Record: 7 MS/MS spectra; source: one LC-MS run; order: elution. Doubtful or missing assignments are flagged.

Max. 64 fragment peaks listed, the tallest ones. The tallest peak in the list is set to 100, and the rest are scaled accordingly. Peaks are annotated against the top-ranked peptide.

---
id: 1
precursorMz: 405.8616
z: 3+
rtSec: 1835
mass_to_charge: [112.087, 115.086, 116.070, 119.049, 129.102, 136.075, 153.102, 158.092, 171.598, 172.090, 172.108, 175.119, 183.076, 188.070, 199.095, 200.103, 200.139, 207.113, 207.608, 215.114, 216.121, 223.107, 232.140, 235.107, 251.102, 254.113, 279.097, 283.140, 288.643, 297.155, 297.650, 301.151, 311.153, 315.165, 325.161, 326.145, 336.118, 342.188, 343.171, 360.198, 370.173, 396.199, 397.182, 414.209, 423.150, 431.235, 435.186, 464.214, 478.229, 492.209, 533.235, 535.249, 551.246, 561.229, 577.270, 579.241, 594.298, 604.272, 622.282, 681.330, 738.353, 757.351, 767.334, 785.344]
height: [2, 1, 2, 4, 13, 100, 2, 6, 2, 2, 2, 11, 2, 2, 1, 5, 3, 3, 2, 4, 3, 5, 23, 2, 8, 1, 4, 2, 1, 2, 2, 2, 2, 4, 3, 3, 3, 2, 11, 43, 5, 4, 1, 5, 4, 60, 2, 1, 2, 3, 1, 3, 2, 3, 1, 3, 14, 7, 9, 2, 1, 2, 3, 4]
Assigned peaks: 112.087 imm(R-NH3), 136.075 imm(Y), 158.092 y1-NH3, 172.090 y3-NH3 2+, 172.108 internal-AQ-CO, 175.119 y1, 200.103 internal-AQ, 200.139 b2, 207.113 internal-YA-CO, 207.608 y4-NH3 2+, 215.114 y2-NH3, 216.121 y4 2+, 223.107 internal-SY-CO, 232.140 y2, 235.107 internal-YA, 251.102 internal-SY, 279.097 internal-DY, 297.155 b3-H2O, 297.650 y5 2+, 315.165 b3, 336.118 internal-DYG, 342.188 y3-H2O, 343.171 y3-NH3, 360.198 y3, 414.209 y4-NH3, 423.150 internal-DYGS, 431.235 y4, 464.214 internal-KDYG, 478.229 b4, 535.249 b5, 577.270 y5-NH3, 594.298 y5, 604.272 b6-H2O, 622.282 b6, 681.330 y6, 738.353 y7, 757.351 a7, 767.334 b7-H2O, 785.344 b7
Best match: AKDYGSYAQGR
Reliability: 98%
PTMs: none
Formula: C52H78N16O18
Precursor error: -4.1 ppm
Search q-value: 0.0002

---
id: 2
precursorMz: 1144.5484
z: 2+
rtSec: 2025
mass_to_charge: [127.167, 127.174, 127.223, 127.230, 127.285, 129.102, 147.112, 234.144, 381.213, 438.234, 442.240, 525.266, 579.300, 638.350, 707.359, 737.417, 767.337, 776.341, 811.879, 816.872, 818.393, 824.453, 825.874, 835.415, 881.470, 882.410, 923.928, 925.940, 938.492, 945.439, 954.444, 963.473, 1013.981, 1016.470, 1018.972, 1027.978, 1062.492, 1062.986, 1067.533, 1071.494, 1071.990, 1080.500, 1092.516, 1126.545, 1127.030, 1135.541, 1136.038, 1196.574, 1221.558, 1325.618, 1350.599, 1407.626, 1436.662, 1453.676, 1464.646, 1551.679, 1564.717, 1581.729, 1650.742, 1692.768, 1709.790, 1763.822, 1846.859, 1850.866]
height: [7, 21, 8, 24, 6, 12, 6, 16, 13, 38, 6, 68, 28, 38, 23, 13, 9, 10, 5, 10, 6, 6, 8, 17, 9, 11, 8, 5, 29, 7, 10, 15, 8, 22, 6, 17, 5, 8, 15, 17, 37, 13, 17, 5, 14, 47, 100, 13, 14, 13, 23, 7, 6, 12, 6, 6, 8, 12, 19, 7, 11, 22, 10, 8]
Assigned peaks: 129.102 y1-H2O, 147.112 y1, 234.144 y2, 381.213 y3, 438.234 y4, 442.240 b4, 525.266 y5, 579.300 b5, 638.350 y6, 707.359 b6, 737.417 y7, 767.337 b14-H2O 2+, 776.341 b14 2+, 816.872 b15-H2O 2+, 818.393 b7-NH3, 824.453 y8, 825.874 b15 2+, 835.415 b7, 881.470 y9, 882.410 b16 2+, 923.928 y17 2+, 925.940 b17 2+, 938.492 y10, 945.439 b18-H2O 2+, 954.444 b18 2+, 963.473 b8, 1016.470 y19 2+, 1018.972 b19-H2O 2+, 1027.978 b19 2+, 1062.492 b20-H2O 2+, 1062.986 b20-NH3 2+, 1067.533 y11, 1071.494 b20 2+, 1071.990 y20-NH3 2+, 1080.500 y20 2+, 1092.516 b9, 1135.541 prec-H2O 2+, 1136.038 prec-NH3 2+, 1196.574 y12, 1221.558 b10, 1325.618 y13, 1350.599 b11, 1407.626 b12, 1436.662 y14-NH3, 1453.676 y14, 1464.646 b13, 1551.679 b14, 1564.717 y15-NH3, 1581.729 y15, 1650.742 b15, 1692.768 y16-NH3, 1709.790 y16, 1763.822 b16, 1846.859 y17, 1850.866 b17
Best match: KQGQHQQQEEEGGSVLSGFSK
Reliability: 99%
PTMs: none
Formula: C95H150N30O36
Precursor error: -0.3 ppm
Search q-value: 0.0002

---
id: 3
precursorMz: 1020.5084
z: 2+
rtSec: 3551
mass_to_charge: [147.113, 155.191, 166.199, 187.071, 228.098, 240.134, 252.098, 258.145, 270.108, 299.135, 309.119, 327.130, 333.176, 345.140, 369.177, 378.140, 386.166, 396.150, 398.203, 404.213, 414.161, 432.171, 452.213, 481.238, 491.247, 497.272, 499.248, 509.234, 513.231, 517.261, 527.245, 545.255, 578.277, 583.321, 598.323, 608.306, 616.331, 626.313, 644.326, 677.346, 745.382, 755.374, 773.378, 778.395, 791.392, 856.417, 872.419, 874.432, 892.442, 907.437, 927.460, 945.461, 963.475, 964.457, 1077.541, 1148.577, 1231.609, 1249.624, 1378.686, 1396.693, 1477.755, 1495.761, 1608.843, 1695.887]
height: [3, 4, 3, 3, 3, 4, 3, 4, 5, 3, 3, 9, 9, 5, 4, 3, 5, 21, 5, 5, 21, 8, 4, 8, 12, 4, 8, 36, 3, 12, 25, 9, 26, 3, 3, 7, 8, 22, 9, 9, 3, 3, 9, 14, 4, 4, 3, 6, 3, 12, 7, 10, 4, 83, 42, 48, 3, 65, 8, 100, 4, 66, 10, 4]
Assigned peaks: 147.113 y1, 187.071 b2, 258.145 y2-H2O, 270.108 b3-H2O, 327.130 b4-H2O, 333.176 y3, 345.140 b4, 404.213 y4, 414.161 b5-H2O, 432.171 b5, 491.247 y5, 517.261 a6, 527.245 b6-H2O, 545.255 b6, 578.277 y6, 616.331 a7, 626.313 b7-H2O, 644.326 b7, 677.346 y7, 773.378 b8-H2O, 778.395 y8, 791.392 b8, 874.432 b9-H2O, 892.442 b9, 907.437 y9, 945.461 b10-H2O, 963.475 b10, 964.457 y10, 1077.541 y11, 1148.577 y12, 1231.609 y13-H2O, 1249.624 y13, 1378.686 y14-H2O, 1396.693 y14, 1477.755 y15-H2O, 1495.761 y15, 1608.843 y16, 1695.887 y17
Best match: EGTGSIVFTAIGETVSSAGEK
Reliability: 99%
PTMs: none
Formula: C87H142N22O34
Precursor error: -1.8 ppm
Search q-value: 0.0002

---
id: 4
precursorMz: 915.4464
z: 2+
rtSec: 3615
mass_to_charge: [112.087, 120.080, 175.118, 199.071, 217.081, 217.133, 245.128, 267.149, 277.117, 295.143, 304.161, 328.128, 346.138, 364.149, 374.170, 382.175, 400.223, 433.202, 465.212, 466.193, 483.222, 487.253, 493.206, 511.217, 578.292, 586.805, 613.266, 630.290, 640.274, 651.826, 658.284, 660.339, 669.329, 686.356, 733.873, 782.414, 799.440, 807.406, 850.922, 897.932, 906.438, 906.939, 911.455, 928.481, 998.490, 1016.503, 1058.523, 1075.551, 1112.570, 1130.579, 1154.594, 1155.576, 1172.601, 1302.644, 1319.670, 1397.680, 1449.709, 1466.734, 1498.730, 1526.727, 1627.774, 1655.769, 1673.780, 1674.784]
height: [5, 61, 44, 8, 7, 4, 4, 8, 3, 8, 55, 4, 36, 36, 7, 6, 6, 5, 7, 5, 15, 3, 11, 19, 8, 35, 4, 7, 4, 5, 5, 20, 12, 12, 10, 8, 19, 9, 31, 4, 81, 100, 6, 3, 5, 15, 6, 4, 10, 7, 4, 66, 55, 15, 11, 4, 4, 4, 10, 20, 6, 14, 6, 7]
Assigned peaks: 112.087 imm(R-NH3), 120.080 imm(F), 175.118 y1, 199.071 b2-H2O, 217.081 b2, 217.133 internal-FP-CO, 245.128 internal-FP, 267.149 internal-FF-CO, 277.117 internal-FE, 295.143 internal-FF, 304.161 y2, 346.138 b3-H2O, 364.149 b3, 374.170 internal-PFE, 382.175 internal-SFF, 433.202 y3, 483.222 a4, 487.253 internal-PFEL, 493.206 b4-H2O, 511.217 b4, 578.292 y9-NH3 2+, 586.805 y9 2+, 630.290 a5, 640.274 b5-H2O, 651.826 y10-NH3 2+, 658.284 b5, 660.339 y10 2+, 669.329 y5-NH3, 686.356 y5, 733.873 y11 2+, 782.414 y6-NH3, 799.440 y6, 807.406 y12 2+, 850.922 y13 2+, 906.438 prec-H2O 2+, 906.939 prec-H2O 2+ 13C, 911.455 y7-NH3, 928.481 y7, 1058.523 y8-NH3, 1075.551 y8, 1154.594 y9-H2O, 1155.576 y9-NH3, 1172.601 y9, 1302.644 y10-NH3, 1319.670 y10, 1397.680 b11, 1449.709 y11-NH3, 1466.734 y11, 1498.730 a12, 1526.727 b12, 1627.774 a13, 1655.769 b13
Best match: ESFFFPFELPREER
Reliability: 99%
PTMs: none
Formula: C87H120N20O24
Precursor error: -0.1 ppm
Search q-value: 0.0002

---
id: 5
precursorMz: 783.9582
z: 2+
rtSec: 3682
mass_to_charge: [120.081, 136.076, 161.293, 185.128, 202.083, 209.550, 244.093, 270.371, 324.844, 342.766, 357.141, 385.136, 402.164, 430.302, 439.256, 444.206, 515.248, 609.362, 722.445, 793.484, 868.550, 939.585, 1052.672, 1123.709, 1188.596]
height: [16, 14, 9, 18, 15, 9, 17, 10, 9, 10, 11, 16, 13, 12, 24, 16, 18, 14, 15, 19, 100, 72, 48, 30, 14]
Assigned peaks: 185.128 internal-AL, 202.083 internal-SN, 244.093 internal-NE, 402.164 internal-SNEA, 430.302 y4, 439.256 internal-PLVE, 444.206 b4, 515.248 b5, 609.362 internal-PLVEVA, 868.550 y8, 939.585 y9, 1052.672 y10, 1123.709 y11
Best match: LSNEALAPLVEVALK
Reliability: 90%
PTMs: none
Formula: C71H123N17O22
Precursor error: -0.6 ppm
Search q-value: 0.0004

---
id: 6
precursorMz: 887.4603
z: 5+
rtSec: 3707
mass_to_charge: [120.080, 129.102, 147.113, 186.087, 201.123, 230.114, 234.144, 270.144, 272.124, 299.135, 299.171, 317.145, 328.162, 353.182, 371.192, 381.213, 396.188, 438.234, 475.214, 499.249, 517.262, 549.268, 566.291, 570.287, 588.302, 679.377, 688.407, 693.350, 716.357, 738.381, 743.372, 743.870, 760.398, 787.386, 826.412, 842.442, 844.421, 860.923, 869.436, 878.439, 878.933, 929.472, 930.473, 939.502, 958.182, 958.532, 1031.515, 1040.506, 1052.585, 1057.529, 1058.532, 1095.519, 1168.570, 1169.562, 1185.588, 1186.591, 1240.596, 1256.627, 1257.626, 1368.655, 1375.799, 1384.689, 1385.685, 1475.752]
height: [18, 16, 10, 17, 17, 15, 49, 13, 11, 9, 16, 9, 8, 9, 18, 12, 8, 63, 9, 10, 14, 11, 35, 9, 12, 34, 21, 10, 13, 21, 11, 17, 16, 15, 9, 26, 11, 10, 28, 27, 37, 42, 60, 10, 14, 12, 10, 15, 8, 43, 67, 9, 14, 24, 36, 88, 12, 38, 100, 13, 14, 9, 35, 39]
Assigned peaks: 120.080 imm(F), 129.102 y1-H2O, 147.113 y1, 396.188 b4-NH3, 688.407 y12 2+, 743.372 b7-NH3, 760.398 b7, 826.412 y7, 842.442 b8-NH3, 939.502 y8, 958.182 y25 3+, 1031.515 b10, 1052.585 y9, 1375.799 y12
Best match: QQGVSFLVGDVESSQGAFQYFGLKEEQVPLIIIQHNDGKK
Reliability: 60%
Lower-ranked matches: anything else - 40%

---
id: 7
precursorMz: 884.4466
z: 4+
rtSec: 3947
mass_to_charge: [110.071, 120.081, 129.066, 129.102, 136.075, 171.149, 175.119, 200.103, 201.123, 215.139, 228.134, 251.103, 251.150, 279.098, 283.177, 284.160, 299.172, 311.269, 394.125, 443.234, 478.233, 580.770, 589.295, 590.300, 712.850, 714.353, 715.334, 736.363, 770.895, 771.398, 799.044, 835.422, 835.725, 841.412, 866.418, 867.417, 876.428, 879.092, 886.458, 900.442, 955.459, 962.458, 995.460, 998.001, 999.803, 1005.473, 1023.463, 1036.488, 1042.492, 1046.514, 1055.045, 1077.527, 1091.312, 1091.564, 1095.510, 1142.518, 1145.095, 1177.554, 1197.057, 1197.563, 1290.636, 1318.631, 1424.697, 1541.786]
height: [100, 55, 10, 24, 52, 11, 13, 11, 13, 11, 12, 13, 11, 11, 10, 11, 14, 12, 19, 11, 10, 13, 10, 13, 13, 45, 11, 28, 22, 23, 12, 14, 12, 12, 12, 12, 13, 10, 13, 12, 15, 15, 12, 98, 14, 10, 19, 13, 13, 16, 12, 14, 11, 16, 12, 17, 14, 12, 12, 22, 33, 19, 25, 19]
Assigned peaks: 110.071 imm(H), 120.081 imm(F), 175.119 y1, 251.150 internal-LH, 283.177 internal-PGK, 284.160 internal-PVS, 443.234 y5, 580.770 b10-NH3 2+, 590.300 y6, 712.850 y13 2+, 714.353 b12 2+, 715.334 b6, 770.895 b13 2+, 771.398 b13 2+ 13C, 866.418 y8, 867.417 y8 13C, 995.460 y9, 998.001 y19 2+, 1046.514 b9, 1142.518 y10, 1177.554 b10, 1290.636 b11, 1424.697 y13
Best match: DENDKLFLAMLHIPVSVSTPGKFEEFFGPGGR
Reliability: 90%
PTMs: none
Formula: C162H244N40O47S
Precursor error: -2.3 ppm
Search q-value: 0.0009

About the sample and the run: Conditions of this sample: organism: Glycine max; material: soybean protein isolate; extract: alkaline extraction, acid precipitation, soluble at pH 7.2, ultrafiltration 3 kDa. Proteins were digested with trypsin. Data were collected with HCD fragmentation on Orbitrap Exploris 480.